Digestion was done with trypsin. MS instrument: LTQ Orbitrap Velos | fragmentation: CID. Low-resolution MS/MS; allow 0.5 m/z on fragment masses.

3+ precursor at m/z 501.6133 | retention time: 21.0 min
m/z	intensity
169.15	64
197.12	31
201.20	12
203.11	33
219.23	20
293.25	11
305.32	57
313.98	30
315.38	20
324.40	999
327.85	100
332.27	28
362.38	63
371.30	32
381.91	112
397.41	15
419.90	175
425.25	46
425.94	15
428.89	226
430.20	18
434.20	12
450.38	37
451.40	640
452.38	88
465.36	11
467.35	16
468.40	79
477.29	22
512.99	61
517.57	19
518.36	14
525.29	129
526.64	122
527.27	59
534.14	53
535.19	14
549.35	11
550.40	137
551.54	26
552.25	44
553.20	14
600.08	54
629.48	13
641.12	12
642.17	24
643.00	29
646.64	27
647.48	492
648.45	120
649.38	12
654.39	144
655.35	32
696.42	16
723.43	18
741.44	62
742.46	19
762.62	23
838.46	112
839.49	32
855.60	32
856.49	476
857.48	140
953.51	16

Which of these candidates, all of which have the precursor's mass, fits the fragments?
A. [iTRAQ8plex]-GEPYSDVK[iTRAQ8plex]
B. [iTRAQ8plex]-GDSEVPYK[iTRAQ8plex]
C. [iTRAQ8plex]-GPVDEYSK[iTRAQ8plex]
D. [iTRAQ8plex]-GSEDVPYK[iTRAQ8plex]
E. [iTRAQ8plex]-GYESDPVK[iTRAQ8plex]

[iTRAQ8plex]-GYESDPVK[iTRAQ8plex], labeled E. Tally of matched b and y ions: 5 for A, 3 for B, 2 for C, 2 for D and 13 for E.

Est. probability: 99%
Peak labels:
ion	m/z
y1	451.40
y2	550.40
y3	647.48
y3 2+	324.40
y4	762.62
y4 2+	381.91
y5 2+	425.25
b2	525.29
b3	654.39
b3 2+	327.85
b4	741.44
b4 2+	371.30
b5	856.49
b5 2+	428.89
b6	953.51
b6 2+	477.29
b7 2+	526.64
b5-H2O	838.46
b5-H2O 2+	419.90
b6-H2O 2+	468.40
y1 isotope	452.38
y2 isotope	551.54
y3 isotope	648.45
b3 isotope	655.35
b4 isotope	742.46
b5-H2O isotope	839.49
b5 isotope	857.48